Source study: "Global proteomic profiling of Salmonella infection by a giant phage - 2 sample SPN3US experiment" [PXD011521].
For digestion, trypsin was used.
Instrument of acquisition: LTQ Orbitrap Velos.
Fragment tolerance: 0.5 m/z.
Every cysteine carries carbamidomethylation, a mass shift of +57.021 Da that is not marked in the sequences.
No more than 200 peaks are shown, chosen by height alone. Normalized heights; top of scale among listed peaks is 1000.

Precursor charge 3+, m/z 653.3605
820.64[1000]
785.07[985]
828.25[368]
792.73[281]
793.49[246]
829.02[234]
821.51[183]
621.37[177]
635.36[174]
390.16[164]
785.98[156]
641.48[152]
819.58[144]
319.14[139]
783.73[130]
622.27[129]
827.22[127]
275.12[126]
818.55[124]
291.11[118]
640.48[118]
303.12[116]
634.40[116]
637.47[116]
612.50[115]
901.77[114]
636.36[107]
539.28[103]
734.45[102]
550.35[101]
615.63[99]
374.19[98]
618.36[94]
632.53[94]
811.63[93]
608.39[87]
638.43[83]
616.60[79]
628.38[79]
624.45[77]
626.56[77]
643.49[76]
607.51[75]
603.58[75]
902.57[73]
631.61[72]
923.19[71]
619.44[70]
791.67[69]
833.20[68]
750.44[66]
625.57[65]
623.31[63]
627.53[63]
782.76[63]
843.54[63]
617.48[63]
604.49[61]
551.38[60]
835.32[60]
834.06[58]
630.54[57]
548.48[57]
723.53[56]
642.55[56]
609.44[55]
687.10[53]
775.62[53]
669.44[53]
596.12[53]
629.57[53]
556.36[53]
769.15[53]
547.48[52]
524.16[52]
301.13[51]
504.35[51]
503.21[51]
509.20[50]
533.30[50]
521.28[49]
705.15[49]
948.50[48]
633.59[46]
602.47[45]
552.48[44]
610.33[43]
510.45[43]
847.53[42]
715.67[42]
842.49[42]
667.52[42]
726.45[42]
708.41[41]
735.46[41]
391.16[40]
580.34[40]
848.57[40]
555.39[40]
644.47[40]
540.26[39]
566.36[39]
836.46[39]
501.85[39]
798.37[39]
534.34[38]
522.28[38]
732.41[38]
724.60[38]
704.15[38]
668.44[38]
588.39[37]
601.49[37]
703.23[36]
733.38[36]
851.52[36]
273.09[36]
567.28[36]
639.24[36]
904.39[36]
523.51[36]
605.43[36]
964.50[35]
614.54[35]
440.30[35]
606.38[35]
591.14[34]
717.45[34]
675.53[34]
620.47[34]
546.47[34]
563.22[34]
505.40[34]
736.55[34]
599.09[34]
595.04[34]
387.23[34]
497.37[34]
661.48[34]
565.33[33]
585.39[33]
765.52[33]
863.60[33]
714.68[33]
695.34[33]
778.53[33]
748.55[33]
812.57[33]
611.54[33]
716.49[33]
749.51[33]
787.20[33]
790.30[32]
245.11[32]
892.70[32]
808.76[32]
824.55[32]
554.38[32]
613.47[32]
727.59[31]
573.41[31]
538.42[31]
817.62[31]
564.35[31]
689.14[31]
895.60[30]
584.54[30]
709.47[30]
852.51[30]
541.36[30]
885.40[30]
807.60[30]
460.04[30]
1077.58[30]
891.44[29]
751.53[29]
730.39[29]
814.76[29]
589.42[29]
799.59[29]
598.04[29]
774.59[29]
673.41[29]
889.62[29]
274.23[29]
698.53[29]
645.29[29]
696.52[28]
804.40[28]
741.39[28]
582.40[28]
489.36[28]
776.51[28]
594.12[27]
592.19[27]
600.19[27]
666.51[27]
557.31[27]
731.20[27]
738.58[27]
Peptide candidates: {"[Acetyl]-IYAPVGTHETLLAYLVR": "85%"}
Theoretical neutral mass: 1957.0673 Da; Precursor error: -3.9 ppm; Share of listed intensity explained: 23%; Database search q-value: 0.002
Annotation: 291.11 a2, 319.14 b2, 387.23 y3, 390.16 b3, 391.16 b3 isotope, 539.28 y9++, 550.35 y4, 621.37 y5, 734.45 y6, 735.46 y6 isotope, 785.07 y14++, 811.63 y15-H2O++, 820.64 y15++, 847.53 y7, 1077.58 y9